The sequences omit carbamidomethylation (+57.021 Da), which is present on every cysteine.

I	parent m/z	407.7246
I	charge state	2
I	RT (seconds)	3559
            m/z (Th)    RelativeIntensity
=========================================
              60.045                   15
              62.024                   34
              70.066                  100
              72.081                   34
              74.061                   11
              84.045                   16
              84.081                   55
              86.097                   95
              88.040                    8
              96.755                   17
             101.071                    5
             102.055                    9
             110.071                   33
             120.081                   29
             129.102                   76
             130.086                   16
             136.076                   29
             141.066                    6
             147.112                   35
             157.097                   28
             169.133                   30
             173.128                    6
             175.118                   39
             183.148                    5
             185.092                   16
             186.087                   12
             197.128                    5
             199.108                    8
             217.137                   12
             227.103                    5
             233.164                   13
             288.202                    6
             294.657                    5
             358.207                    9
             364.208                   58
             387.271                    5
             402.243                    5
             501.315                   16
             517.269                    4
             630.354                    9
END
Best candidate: SPENVLR
Confidence: almost certain
Also possible: none
Modified residues: none
Theoretical neutral mass: 813.4345 Da
Mass error: +0.2 ppm
Intensity explained: 50%
Bond coverage: 6 of 6
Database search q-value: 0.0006
From protein: Armadillo repeat-containing protein 4 (TRIADDRAFT_63243, B3RRF6)
Protein positions: 692-698
Peaks accounted for: 175.118 [y1]; 288.202 [y2]; 387.271 [y3]; 501.315 [y4]; 630.354 [y5]; 364.208 [y6(2+)]; 185.092 [b2]; 60.045 [a1]; 157.097 [a2]; 199.108 [internal PE-28]; 227.103 [internal PE]; 70.066 [imm(P)]; 72.081 [imm(V)]; 84.045 [imm(E-18)]; 86.097 [imm(L/I)]; 102.055 [imm(E)]

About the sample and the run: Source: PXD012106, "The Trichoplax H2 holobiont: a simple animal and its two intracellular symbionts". The sample was taken from Trichoplax sp. H2. Experimental condition: material: whole animals. Digestion enzyme: trypsin. The mass spectrometer used was Q Exactive, with HCD as the fragmentation method.